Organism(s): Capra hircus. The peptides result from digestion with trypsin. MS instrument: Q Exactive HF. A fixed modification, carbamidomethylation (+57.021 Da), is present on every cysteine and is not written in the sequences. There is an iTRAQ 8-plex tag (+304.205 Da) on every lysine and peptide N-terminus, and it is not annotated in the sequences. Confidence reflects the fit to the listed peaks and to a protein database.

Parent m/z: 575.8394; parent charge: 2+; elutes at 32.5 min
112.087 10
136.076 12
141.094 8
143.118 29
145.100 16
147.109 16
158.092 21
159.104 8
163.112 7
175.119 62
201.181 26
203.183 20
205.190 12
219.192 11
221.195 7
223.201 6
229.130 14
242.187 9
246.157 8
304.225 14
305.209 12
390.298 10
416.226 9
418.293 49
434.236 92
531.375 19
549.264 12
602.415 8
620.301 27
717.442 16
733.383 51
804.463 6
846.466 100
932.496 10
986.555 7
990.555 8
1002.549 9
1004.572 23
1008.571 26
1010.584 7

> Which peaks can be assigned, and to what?
112.087 [imm(R-NH3)]; 158.092 [y1-NH3+]; 175.119 [y1+]; 229.130 [y2-NH3+]; 246.157 [y2+]; 390.298 [a1+]; 416.226 [y4-H2O+]; 418.293 [b1+]; 434.236 [y4+]; 531.375 [b2+]; 549.264 [y5+]; 602.415 [b3+]; 620.301 [y6+]; 717.442 [b4+]; 733.383 [y7+]; 804.463 [b5+]

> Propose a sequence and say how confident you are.
LLADSTAR, 99%

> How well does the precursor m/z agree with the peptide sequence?
theoretical_mz=575.8403; error=-1.6 ppm.

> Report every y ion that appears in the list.
y1, y2, y4, y5, y6 and y7.

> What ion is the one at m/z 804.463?
The ion observed at m/z 804.463 is b5+. It represents the first 5 residues (LLADS), charge 1+.